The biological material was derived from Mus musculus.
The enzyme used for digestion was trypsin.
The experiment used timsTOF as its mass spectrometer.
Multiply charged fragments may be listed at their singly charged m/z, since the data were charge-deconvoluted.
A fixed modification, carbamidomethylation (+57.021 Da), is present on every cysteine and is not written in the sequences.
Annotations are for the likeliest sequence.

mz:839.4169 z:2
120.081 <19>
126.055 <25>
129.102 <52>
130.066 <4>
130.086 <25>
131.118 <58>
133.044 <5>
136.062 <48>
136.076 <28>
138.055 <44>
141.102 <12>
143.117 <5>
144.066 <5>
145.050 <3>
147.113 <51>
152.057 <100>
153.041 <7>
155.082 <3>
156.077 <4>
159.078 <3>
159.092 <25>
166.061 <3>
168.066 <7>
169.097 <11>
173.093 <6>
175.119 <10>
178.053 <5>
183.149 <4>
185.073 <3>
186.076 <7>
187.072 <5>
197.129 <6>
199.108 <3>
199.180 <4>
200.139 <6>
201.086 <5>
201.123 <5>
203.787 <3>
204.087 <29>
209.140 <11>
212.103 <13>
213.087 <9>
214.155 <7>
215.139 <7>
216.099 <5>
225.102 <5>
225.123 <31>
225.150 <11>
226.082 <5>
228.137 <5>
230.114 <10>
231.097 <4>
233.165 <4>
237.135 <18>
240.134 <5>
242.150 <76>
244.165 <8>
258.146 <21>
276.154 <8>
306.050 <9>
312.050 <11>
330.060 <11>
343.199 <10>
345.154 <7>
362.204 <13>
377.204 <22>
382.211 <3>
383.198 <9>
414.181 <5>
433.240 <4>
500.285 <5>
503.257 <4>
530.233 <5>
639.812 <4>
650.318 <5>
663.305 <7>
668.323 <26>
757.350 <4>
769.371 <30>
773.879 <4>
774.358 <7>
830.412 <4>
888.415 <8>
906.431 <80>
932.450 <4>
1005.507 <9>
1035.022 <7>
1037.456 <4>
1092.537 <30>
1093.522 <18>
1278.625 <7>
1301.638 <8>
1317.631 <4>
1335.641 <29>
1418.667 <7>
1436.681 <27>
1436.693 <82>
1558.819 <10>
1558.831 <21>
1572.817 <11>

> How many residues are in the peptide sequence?
Peptide length = 14 residues.

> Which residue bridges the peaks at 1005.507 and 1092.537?
Taking the difference yields 87.030, in agreement with serine (S), residue mass 87.032.

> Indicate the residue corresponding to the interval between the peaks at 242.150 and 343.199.
Between the peaks lies a gap of 101.049, matching threonine (T), for which the residue mass is 101.048.

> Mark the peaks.
147.113,y1
276.154,y2
377.204,y3
668.323,y5
769.371,y6
906.431,y7
1005.507,y8
503.257,y8++
1092.537,y9
1278.625,y10
639.812,y10++
1335.641,y11
1436.681,y12
242.150,b2
343.199,b3
1301.638,b11
129.102,y1-H2O
130.086,y1-NH3
258.146,y2-H2O
650.318,y5-H2O
888.415,y7-H2O
1317.631,y11-H2O
1418.667,y12-H2O
773.879,y13-H2O++
774.358,y13-NH3++
225.123,b2-NH3
382.211,b4-H2O
383.198,b4-NH3
757.350,b13-H2O++
214.155,a2
830.412,parent-H2O++
159.078,int(TG)
209.140,int(VH-CO)
212.103,int(QT-H2O)
213.087,int(TE-H2O)
230.114,int(QT)
231.097,int(TE)
237.135,int(VH)
345.154,int(TGW)
530.233,int(HTYQ)
136.076,Y immonium
159.092,W immonium

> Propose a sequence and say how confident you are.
{"LQTGWSVHTYQTEK": 0.99}

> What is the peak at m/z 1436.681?
Peak m/z 1436.681 -> y12: the last 12 residues (TGWSVHTYQTEK), charge 1+.

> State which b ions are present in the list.
b2, b3 and b11.

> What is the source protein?
Rab effector Noc2 (Rph3al, Q768S4), residues 27 to 40.

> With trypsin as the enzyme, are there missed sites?
There are none.